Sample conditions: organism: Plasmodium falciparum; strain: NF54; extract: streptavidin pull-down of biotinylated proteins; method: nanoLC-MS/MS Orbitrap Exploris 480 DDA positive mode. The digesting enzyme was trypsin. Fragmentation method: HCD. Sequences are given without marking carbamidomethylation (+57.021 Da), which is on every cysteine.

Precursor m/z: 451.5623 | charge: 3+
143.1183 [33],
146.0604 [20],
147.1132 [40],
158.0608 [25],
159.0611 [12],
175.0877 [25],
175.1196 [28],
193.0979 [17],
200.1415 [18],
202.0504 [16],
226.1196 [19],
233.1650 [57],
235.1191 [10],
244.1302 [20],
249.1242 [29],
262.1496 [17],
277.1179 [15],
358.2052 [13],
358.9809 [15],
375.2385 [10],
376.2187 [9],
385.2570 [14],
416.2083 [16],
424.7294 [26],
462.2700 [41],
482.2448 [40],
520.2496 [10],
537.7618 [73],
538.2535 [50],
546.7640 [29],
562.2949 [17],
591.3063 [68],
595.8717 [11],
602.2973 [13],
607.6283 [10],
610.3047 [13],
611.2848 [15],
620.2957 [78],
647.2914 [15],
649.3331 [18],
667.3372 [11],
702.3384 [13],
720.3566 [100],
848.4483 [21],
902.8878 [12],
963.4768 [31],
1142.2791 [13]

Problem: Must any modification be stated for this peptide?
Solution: The answer is no.

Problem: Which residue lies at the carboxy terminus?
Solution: It is arginine (R).

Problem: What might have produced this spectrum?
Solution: IFEDKEESLSR
Confidence: almost certain, 99%

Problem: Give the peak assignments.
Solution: 175.1196 = y1+, 262.1496 = y2+, 375.2385 = y3+, 462.2700 = y4+, 591.3063 = y5+, 720.3566 = y6+, 848.4483 = y7+, 424.7294 = y7++, 963.4768 = y8+, 482.2448 = y8++, 546.7640 = y9++, 620.2957 = y10++, 358.2052 = y3-NH3+, 702.3384 = y6-H2O+, 416.2083 = y7-NH3++, 538.2535 = y9-NH3++, 611.2848 = y10-H2O++, 537.7618 = b9-NH3++, 233.1650 = a2+, 244.1302 = int. DK, 249.1242 = int. FE-CO, 277.1179 = int. FE

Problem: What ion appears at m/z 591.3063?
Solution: The ion observed at m/z 591.3063 is y5+. It represents the last 5 residues (ESLSR), charge 1+.

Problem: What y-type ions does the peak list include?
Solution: y1, y2, y3, y4, y5, y6, y7, y8, y9 and y10.

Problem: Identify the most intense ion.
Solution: At m/z 720.3566: y6+, corresponding to the last 6 residues (EESLSR), charge 1+.

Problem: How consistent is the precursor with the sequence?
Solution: Calc. m/z 451.5613, error +2.3 ppm.